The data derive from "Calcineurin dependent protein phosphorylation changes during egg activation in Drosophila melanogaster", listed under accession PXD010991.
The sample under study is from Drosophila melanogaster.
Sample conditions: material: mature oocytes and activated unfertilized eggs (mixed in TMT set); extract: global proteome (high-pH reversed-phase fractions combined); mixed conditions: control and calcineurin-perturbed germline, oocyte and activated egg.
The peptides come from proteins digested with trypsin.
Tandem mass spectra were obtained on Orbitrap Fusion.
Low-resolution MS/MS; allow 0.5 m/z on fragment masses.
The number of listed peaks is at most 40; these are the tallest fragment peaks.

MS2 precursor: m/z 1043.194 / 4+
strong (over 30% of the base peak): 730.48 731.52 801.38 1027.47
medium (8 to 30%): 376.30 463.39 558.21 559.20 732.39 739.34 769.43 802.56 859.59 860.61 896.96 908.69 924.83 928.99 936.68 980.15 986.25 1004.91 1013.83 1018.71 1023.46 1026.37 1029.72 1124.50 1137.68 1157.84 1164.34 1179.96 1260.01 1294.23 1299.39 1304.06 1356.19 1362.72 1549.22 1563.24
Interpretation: [TMT6plex]-DVNNEPEPEEAEDYS[Phospho]DGQS[Phospho]EGQGSVAGEEPGLSK[TMT6plex] as its M+2 isotope (confidence 30%) / [TMT6plex]-DVNNEPEPEEAEDYS[Phospho]DGQSEGQGS[Phospho]VAGEEPGLSK[TMT6plex] as its M+2 isotope (confidence 25%) / [TMT6plex]-DVNNEPEPEEAEDYSDGQS[Phospho]EGQGS[Phospho]VAGEEPGLSK[TMT6plex] as its M+2 isotope (confidence 15%)
Precursor neutral mass: 4168.747 Da (M+2 peak)
What each peak is for the first candidate:
- 376.30: y1
- 463.39: y2
- 558.21: b3
- 730.48: y5
- 731.52: y5 isotope
- 801.38: b5
- 802.56: b5 isotope
- 859.59: y6
- 1013.83: y18 2+
- 1027.47: b7
- 1124.50: b8
- 1164.34: b18 2+
- 1356.19: b22-H3PO4 2+